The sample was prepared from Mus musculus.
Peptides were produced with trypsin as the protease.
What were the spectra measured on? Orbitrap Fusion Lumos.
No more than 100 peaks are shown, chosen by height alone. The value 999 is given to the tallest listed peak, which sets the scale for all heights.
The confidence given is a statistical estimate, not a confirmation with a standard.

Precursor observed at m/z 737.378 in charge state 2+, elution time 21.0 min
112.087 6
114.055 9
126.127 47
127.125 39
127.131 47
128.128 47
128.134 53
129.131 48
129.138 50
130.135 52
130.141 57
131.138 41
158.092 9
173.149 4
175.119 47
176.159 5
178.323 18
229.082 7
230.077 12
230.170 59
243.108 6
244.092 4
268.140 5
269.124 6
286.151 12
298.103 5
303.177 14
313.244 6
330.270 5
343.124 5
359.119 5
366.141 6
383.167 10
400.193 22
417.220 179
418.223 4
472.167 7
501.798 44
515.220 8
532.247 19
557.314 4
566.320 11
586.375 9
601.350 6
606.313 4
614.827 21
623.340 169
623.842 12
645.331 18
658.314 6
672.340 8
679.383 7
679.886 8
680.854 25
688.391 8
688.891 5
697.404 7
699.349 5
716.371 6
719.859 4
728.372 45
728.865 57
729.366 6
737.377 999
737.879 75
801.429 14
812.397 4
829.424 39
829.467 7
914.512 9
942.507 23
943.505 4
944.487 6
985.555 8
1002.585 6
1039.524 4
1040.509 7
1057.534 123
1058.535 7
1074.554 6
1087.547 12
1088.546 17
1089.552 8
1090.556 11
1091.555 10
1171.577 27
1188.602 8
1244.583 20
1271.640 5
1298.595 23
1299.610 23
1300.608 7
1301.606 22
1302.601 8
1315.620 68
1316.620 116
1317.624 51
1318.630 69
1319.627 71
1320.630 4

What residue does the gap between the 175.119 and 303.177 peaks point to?
A difference of 128.058 is observed; it matches glutamine (Q), residue mass 128.059.

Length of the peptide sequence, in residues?
The peptide has 10 residues.

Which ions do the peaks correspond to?
175.12 y1 +R, 303.18 y2 +Q, 417.22 y3 +N, 532.25 y4 +D, 645.33 y5 +L, 1002.59 y6 +K(tmt), 501.80 y6(2+), 566.32 y7(2+) +E, 623.34 y8(2+) +N, 680.85 y9(2+) +D, 114.06 b1 +(ac)-A, 229.08 b2 +D, 343.12 b3 +N, 472.17 b4 +E, 829.42 b5 +K(tmt), 942.51 b6 +L, 1057.53 b7 +D, 1171.58 b8 +N, 158.09 y1-NH3, 286.15 y2-NH3, 400.19 y3-NH3, 515.22 y4-NH3, 985.56 y6-NH3, 557.31 y7-H2O(2+), 614.83 y8-NH3(2+), 672.34 y9-NH3(2+), 812.40 b5-NH3, 1039.52 b7-H2O, 1040.51 b7-NH3, 801.43 a5, 914.51 a6, 728.37 p-H2O(2+), 728.87 p-NH3(2+), 737.38 p(2+), 230.08 DN internal, 243.11 NQ internal, 244.09 NE internal, 359.12 DNE internal, 586.38 K(tmt)LD internal, 601.35 NEK(tmt) internal, 112.09 R-NH3 immonium, 230.17 whole tag, 126.13 tag reporter, 127.13 tag reporter, 127.13 tag reporter, 128.13 tag reporter, 128.13 tag reporter, 129.13 tag reporter, 129.14 tag reporter, 130.14 tag reporter, 130.14 tag reporter, 131.14 tag reporter, 418.22 y3+i, 623.84 y8(2+)+i, 729.37 p-NH3(2+)+i, 737.88 p(2+)+i, 943.51 b6+i, 1058.54 b7+i

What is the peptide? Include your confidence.
#1 (ac)-ADNEK(tmt)LDNQR | very strong

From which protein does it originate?
Importin subunit alpha-3 (Kpna4, O35343), residues 2 to 11.